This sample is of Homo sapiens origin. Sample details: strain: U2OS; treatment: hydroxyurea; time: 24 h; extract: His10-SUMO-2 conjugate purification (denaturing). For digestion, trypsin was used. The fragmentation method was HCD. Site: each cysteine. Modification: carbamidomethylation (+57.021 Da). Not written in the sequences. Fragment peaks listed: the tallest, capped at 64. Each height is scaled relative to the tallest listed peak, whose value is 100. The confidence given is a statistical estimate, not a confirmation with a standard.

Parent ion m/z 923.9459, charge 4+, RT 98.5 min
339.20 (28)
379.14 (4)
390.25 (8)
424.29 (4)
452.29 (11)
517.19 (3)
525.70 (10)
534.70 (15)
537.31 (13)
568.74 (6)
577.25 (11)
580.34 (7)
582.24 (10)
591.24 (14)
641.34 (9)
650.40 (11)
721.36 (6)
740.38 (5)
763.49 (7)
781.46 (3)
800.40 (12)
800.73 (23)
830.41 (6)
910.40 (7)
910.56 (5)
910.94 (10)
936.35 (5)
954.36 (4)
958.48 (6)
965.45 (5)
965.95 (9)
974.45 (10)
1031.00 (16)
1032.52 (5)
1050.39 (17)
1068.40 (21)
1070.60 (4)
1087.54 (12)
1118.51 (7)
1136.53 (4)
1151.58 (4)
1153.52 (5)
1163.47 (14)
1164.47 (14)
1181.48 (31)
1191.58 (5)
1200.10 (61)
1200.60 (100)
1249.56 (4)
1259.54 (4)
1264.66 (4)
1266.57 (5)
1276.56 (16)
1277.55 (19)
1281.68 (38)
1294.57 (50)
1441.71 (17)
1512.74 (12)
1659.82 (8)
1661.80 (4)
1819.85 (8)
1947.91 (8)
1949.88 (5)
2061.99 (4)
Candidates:
* EATDDGHNNNLLPQIIQCFACPNCFLLFSRK: 0.99
PTMs: only the fixed ones | Chemical formula: C160H246N46O49S3 | Error: +5.7 ppm | Share of listed intensity explained: 89% | Bond coverage: 19 of 30 | Protein: E3 SUMO-protein ligase ZNF451 (ZNF451, Q9Y4E5) | Residues: 235-265
Peak annotations: int(LPQ) 339.20, int(CFA) 379.14, y3 390.25, int(LLPQ) 452.29, b10-H2O++ 525.70, b10++ 534.70, y4 537.31, int(PQIIQ) 580.34, b11-H2O++ 582.24, b11++ 591.24, y10++ 641.34, y5 650.40, y11++ 721.36, int(PQIIQC) 740.38, y6 763.49, y19+++ 800.40, y19+++ M+1 800.73, y13++ 830.41, y7 910.56, b9-H2O 936.35, b9 954.36, y15-H2O++ 965.45, y15-NH3++ 965.95, y15++ 974.45, y16++ 1031.00, b10-H2O 1050.39, b10 1068.40, y8 1070.60, y17++ 1087.54, y18++ 1151.58, b11-H2O 1163.47, b11-H2O M+1 1164.47, b11 1181.48, y19-NH3++ 1191.58, y19++ 1200.10, y19++ M+1 1200.60, y10-NH3 1264.66, a12 1266.57, b12-H2O 1276.56, b12-NH3 1277.55, y10 1281.68, b12 1294.57, y11 1441.71, y12 1512.74, y13 1659.82, y14 1819.85, y15 1947.91